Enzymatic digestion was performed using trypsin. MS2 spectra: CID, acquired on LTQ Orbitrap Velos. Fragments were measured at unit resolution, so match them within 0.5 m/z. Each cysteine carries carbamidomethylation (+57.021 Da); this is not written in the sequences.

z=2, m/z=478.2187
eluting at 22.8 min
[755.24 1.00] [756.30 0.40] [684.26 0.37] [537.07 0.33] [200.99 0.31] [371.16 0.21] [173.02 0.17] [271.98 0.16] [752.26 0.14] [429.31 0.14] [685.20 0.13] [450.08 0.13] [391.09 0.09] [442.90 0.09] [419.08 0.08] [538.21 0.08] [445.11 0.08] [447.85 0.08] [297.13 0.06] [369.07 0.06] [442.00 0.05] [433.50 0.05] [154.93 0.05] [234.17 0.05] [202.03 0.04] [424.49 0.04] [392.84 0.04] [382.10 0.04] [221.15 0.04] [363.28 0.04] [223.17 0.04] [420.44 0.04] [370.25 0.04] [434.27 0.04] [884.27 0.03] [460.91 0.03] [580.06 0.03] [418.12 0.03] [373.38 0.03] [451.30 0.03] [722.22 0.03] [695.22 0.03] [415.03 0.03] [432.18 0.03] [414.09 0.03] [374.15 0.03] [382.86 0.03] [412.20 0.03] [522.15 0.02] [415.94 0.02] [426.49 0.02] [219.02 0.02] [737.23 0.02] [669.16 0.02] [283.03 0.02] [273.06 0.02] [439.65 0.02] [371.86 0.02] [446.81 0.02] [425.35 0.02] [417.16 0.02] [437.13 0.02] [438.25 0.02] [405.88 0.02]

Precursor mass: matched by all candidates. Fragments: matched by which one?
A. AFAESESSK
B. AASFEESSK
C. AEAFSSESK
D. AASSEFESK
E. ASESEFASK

AEAFSSESK, labeled C.

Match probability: 99%
Annotated peaks:
m/z 173.02: a2
m/z 200.99: b2
m/z 234.17: y2
m/z 271.98: b3
m/z 391.09: a4
m/z 419.08: b4
m/z 432.18: y4-H2O
m/z 442.90: y8++
m/z 450.08: y4
m/z 537.07: y5
m/z 538.21: y5 13C
m/z 684.26: y6
m/z 685.20: y6 13C
m/z 722.22: b7
m/z 737.23: y7-H2O
m/z 755.24: y7
m/z 756.30: y7 13C
m/z 884.27: y8